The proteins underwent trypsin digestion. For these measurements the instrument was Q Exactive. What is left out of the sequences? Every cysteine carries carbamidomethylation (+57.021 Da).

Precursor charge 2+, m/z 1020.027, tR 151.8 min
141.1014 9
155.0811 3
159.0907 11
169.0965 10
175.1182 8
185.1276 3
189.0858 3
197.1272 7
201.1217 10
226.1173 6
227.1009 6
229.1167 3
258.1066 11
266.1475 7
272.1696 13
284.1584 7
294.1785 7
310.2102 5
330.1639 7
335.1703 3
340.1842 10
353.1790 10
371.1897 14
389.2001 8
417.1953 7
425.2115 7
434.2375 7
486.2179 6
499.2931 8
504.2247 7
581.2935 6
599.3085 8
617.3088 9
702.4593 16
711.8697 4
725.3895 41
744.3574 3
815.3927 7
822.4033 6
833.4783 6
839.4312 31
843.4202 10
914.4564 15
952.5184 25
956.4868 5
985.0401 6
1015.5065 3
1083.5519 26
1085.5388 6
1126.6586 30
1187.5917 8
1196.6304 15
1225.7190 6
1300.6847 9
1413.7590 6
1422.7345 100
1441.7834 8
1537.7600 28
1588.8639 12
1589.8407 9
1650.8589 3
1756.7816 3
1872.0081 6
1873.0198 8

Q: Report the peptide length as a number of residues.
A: Residue count: 18.

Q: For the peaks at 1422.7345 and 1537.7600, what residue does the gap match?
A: Subtraction gives 115.0255, which matches the residue mass of aspartate (D) (115.0269).

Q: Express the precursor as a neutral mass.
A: In daltons, 2038.039, from (m/z − 1.00728) × 2.

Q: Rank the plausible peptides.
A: LSSTLDPELMLNPENLPR, probability 0.99

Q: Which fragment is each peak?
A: 175.12 -> y1 | 272.17 -> y2 | 499.29 -> y4 | 725.39 -> y6 | 839.43 -> y7 | 952.52 -> y8 | 1083.55 -> y9 | 1196.63 -> y10 | 1422.73 -> y12 | 711.87 -> y12(2+) | 1537.76 -> y13 | 1650.86 -> y14 | 201.12 -> b2 | 389.20 -> b4 | 617.31 -> b6 | 956.49 -> b9 | 822.40 -> y7-17 | 371.19 -> b4-18 | 189.09 -> internal-ST | 227.10 -> internal-PE | 229.12 -> internal-LD | 330.16 -> internal-TLD | 340.18 -> internal-PEL | 417.20 -> internal-STLD
Likely interfering peptide: APPSVFSEVPQAQPVLVFK (2+), giving 169.10 -> b2 | 266.15 -> b3 | 294.18 -> y2 | 353.18 -> b4 | 815.39 -> b8 | 914.46 -> b9 | 1126.66 -> y10 | 1225.72 -> y11 | 1588.86 -> y14 | 1872.01 -> y17